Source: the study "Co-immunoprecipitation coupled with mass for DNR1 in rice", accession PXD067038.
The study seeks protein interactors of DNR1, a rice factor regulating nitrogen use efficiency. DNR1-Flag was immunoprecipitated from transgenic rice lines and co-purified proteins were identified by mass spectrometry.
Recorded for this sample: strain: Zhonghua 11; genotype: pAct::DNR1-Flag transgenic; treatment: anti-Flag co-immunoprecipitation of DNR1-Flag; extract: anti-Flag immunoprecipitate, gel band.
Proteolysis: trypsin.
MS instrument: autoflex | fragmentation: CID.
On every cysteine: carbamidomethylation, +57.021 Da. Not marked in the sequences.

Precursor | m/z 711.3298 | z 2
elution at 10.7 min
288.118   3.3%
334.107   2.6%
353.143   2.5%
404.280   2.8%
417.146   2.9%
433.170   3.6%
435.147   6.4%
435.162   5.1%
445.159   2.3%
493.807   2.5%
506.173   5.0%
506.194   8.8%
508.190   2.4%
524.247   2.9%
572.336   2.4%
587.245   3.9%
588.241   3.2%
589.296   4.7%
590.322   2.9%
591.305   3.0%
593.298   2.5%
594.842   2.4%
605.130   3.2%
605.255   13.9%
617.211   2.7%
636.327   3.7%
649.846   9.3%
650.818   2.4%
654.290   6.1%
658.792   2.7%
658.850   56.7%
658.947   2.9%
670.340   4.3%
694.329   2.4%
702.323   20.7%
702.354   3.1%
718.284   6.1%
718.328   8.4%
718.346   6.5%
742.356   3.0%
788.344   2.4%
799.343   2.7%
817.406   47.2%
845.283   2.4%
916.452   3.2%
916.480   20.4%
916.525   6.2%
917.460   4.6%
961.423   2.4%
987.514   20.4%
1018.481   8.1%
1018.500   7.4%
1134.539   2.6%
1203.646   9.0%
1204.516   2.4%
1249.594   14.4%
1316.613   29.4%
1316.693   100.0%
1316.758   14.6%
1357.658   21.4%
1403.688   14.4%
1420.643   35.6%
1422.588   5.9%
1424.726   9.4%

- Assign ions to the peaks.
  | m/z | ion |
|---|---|
| 589.296 | y_5 |
| 718.328 | y_6 |
| 817.406 | y_7 |
| 916.480 | y_8 |
| 987.514 | y_9 |
| 1134.539 | y_10 |
| 1249.594 | y_11 |
| 288.118 | b_3 |
| 435.147 | b_4 |
| 506.194 | b_5 |
| 605.255 | b_6 |
| 961.423 | b_9 |
| 1204.516 | b_11 |
| 417.146 | b_4-H2O |
| 587.245 | b_6-H2O |
| 702.323 | p-H2O^2 |
| 334.107 | internal DM(+15.99)A |

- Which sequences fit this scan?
  * ATDM(+15.99)AVVEQNEAK (secure, 99%)

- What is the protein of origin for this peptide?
  glutathione transferase (LOC_Os03g04260, Q8H8E0), residues 133 to 145; the same sequence is also encoded elsewhere (other genes: 1).

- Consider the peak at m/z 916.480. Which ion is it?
  m/z 916.480: y_8, the last 8 residues (VVEQNEAK), charge 1+.

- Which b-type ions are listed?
  b3, b4, b5, b6, b9 and b11.

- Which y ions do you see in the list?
  y5, y6, y7, y8, y9, y10 and y11.